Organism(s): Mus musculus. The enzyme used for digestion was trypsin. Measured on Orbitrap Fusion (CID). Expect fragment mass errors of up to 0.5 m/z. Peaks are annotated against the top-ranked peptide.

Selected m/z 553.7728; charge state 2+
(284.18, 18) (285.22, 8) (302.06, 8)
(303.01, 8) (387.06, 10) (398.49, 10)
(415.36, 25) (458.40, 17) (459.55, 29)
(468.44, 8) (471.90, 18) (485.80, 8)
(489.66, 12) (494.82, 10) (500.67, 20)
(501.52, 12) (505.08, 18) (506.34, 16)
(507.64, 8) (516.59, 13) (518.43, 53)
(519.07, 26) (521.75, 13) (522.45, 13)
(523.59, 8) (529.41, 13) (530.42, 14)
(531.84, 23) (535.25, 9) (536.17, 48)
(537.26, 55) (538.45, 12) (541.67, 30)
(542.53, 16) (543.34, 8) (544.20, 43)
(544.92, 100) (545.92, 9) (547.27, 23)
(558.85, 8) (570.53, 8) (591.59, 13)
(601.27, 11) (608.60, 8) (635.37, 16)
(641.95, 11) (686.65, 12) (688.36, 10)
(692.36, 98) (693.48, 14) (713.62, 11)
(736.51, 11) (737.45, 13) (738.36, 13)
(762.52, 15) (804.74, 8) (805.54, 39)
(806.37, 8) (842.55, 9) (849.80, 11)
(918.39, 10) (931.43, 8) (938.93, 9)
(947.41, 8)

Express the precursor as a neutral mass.
The value is 1105.531 Da, the product of (m/z − 1.00728) and 2.

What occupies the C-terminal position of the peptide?
Arginine, symbol R.

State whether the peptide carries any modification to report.
Yes, this peptide has oxidation on M8 and a heavy SILAC label on R10.

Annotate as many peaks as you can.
[(506.34, "y4"), (635.37, "y5 +E"), (692.36, "y6 +G"), (805.54, "y7 +I"), (415.36, "b4"), (688.36, "b7 +GES"), (284.18, "b3-18"), (544.92, "parent-18^2"), (693.48, "y6 isotope"), (806.37, "y7 isotope")]

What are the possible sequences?
STIIGESM[Oxidation]SR[Label:13C(6)15N(4)] - 99%

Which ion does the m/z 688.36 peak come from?
The peak at m/z 688.36 is assigned to b7, which represents the first 7 residues (STIIGES), charge 1+.

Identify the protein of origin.
Arginine--tRNA ligase, cytoplasmic (Rars1, Q9D0I9), residues 214 to 223.